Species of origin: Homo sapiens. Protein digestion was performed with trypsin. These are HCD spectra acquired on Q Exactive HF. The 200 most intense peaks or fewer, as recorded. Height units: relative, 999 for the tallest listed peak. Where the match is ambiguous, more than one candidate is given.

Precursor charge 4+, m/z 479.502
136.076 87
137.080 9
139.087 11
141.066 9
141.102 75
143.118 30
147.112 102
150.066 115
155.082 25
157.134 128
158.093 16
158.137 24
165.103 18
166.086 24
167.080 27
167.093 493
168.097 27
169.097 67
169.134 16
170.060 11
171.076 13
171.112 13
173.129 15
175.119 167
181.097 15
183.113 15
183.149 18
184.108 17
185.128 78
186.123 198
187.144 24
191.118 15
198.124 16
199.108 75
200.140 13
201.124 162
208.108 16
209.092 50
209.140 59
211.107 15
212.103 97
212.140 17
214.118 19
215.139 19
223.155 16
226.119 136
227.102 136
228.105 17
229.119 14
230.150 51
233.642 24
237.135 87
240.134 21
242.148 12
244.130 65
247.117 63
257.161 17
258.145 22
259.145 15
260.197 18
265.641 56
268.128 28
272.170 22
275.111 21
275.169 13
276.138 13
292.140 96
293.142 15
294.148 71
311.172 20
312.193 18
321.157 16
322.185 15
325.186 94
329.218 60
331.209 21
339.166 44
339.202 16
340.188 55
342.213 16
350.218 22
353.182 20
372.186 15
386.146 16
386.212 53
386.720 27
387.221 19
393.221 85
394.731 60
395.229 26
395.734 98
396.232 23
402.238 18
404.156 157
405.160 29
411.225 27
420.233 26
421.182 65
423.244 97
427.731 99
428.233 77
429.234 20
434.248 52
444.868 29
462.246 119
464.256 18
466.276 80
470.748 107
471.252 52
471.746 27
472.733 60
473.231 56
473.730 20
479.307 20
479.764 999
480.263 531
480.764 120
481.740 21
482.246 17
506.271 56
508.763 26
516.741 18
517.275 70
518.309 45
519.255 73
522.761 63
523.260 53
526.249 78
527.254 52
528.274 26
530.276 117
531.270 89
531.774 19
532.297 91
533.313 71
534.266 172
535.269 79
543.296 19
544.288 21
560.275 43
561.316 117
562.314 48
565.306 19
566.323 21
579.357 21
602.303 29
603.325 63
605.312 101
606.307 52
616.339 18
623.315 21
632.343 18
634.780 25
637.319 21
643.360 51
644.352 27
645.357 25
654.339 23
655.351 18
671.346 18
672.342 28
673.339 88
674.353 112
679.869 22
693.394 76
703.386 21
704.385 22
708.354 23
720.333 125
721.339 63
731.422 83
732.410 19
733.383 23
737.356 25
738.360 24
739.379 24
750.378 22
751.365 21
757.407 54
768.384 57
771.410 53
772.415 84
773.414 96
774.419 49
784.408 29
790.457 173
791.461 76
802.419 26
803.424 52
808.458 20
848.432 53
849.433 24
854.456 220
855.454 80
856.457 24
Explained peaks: {"147.112": "y1 +K", "294.148": "y2 +M(ox)", "393.221": "y3 +V", "530.276": "y4 +H", "265.641": "y4++", "643.360": "y5 +L", "322.185": "y5++", "757.407": "y6 +N", "854.456": "y7 +P", "427.731": "y7++", "292.140": "b2 +H(cam)P", "421.182": "b3 +E", "534.266": "b4 +L", "605.312": "b5 +A", "720.333": "b6 +D", "848.432": "b7 +K", "481.740": "b8++ +N", "531.270": "b9++ +V", "230.150": "y2-CH4SO", "276.138": "y2-H2O", "329.218": "y3-CH4SO", "466.276": "y4-CH4SO", "233.642": "y4-CH4SO++", "579.357": "y5-CH4SO", "790.457": "y7-CH4SO", "395.734": "y7-CH4SO++", "803.424": "y14-H2O++", "472.733": "b8-H2O++", "522.761": "b9-NH3++", "802.419": "b14-H2O++", "167.093": "a1", "506.271": "a4", "311.172": "internal-NVP", "325.186": "internal-PNL", "340.188": "internal-PEL", "342.213": "internal-KNV", "350.218": "internal-LHV", "411.225": "internal-PELA", "462.246": "internal-PNLH", "526.249": "internal-PELAD", "561.316": "internal-PNLHV", "708.354": "internal-PNLHVM(ox)", "168.097": "a1 isotope", "293.142": "b2 isotope", "428.233": "y7++ isotope", "473.231": "b8-H2O++ isotope", "473.730": "b8-H2O++ 2nd isotope", "482.246": "b8++ isotope", "523.260": "b9-NH3++ isotope", "527.254": "internal-PELAD isotope", "531.774": "b9++ isotope", "535.269": "b4 isotope", "562.314": "internal-PNLHV isotope", "721.339": "b6 isotope", "791.461": "y7-CH4SO isotope", "849.433": "b7 isotope", "855.454": "y7 isotope", "856.457": "y7 2nd isotope"}
Match: H(cam)PELADKNVPNLHVM(ox)K
P(correct): 40%
Other contenders: (cam)-HPELADKNVPNLHVM(ox)K, probability 30%
The peaks do not settle the modification site.
Neutral mass: 1913.979 Da